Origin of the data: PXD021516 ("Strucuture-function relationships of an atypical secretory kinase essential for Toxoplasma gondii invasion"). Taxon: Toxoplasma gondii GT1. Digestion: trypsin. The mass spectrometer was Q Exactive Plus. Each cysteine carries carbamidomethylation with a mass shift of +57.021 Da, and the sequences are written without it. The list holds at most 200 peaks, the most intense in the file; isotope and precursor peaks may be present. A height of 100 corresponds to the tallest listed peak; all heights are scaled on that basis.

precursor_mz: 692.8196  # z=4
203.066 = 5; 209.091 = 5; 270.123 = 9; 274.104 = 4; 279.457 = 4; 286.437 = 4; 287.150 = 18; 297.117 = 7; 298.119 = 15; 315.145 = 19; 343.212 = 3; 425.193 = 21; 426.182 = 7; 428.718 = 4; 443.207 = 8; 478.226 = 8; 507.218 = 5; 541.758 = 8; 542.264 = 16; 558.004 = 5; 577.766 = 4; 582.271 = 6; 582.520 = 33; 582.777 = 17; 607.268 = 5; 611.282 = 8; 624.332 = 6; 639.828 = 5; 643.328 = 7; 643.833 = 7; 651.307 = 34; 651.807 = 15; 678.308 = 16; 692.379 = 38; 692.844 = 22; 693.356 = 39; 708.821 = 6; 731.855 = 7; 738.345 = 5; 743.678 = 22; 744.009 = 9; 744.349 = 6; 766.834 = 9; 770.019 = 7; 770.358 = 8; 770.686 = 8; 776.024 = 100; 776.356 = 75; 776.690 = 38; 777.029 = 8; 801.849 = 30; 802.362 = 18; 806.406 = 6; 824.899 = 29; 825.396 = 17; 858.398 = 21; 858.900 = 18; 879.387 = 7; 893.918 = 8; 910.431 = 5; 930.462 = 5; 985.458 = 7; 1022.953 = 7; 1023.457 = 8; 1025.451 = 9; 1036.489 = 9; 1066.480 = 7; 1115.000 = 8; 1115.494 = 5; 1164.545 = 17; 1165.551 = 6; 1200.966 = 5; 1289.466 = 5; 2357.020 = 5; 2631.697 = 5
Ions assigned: internal SD 203.066; a2 287.150; b2-NH3 298.119; b2 315.145; b3-H2O 425.193; b3-NH3 426.182; b3 443.207; y4 478.226; y24^4 582.271; y11^2 582.777; y5 607.268; y12^2 651.307; y12^2 isotope 651.807; y6 678.308; y13^2 708.821; y23^3 743.678; y23^3 isotope 744.009; y23^3 2nd isotope 744.349; y24^3 776.024; y24^3 isotope 776.356; y24^3 2nd isotope 776.690; y24^3 3rd isotope 777.029; y15^2 801.849; y7 806.406; y16^2 858.398; y16^2 isotope 858.900; y17^2 893.918; y20-H2O^2 985.458; y21^2 1022.953; y21^2 isotope 1023.457; y9 1036.489; y22^2 1066.480; y23^2 1115.000; y23^2 isotope 1115.494; y11 1164.545; y11 isotope 1165.551
Putative peptide: QWQPPSGGGSALADDHGATEKAETSDR (confident)
Molecular formula: C114H174N36O45; Theoretical neutral mass: 2767.2434 Da; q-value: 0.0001; Species: Toxoplasma gondii